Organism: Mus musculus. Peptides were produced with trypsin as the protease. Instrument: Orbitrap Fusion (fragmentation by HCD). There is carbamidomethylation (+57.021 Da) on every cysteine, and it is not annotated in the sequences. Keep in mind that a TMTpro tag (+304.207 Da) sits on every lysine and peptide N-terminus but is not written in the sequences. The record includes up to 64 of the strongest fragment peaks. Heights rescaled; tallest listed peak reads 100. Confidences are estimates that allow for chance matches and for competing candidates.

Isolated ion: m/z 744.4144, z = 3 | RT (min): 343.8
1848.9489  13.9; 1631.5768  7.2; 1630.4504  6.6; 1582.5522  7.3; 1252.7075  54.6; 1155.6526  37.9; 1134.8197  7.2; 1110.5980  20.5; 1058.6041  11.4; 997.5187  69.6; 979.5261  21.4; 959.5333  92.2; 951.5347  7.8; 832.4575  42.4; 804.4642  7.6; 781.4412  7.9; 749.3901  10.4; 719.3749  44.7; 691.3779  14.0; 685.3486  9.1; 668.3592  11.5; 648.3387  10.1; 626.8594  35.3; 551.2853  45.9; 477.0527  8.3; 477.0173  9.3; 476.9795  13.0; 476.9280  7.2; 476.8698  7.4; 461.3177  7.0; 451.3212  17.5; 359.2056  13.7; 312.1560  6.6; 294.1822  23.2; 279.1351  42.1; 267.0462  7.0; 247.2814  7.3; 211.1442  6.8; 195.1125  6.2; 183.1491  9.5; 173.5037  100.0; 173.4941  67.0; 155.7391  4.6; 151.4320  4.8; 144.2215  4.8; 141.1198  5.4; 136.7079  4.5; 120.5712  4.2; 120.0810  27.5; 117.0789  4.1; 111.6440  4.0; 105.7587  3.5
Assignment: MDPALFPPVPLFSGVPSR 0.99
Theoretical neutral mass: 2230.2145 Da; Matched intensity: 51%; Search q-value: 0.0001; Organism: Mus musculus; Order not fixed by the main ion series: M1-D2, P10-L11, F12-V15, P16-R18
Explained peaks: 120.08 immonium F | 183.15 internal PL-CO | 195.11 internal PP | 211.14 internal PL | 294.18 internal PPV | 359.21 y(3) | 551.29 b(2) | 626.86 y(12)++ | 648.34 b(3) | 691.38 a(4) | 719.37 b(4) | 749.39 y(7) | 804.46 a(5) | 832.46 b(5) | 951.53 a(6) | 959.53 y(9) | 979.53 b(6) | 1058.60 y(10) | 1155.65 y(11) | 1252.71 y(12)